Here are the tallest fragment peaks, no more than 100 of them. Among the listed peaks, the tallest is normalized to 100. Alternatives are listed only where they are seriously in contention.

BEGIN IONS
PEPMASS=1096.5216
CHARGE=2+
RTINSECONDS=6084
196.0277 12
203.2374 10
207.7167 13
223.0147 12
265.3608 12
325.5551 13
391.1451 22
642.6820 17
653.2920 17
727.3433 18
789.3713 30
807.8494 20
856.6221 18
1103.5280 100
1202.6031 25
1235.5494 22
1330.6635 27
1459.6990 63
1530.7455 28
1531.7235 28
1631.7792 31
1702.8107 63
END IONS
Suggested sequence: SSTDVATAEQVSQVEEELNR, probable, 90%
Modified residues: none
Elemental formula: C88H146N26O39
Calculated monoisotopic mass: 2191.0240 Da
Precursor neutral mass: 2191.029 Da
Ion assignments: b4 (391.1451), y6 (789.3713), y9 (1103.5280), y10 (1202.6031), y11 (1330.6635), y12 (1459.6990), y13 (1530.7455), y14 (1631.7792), y15 (1702.8107)

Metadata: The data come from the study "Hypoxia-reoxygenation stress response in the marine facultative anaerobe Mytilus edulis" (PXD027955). The origin of the sample is Mytilus edulis. Proteins were digested with trypsin. The instrument was Q Exactive.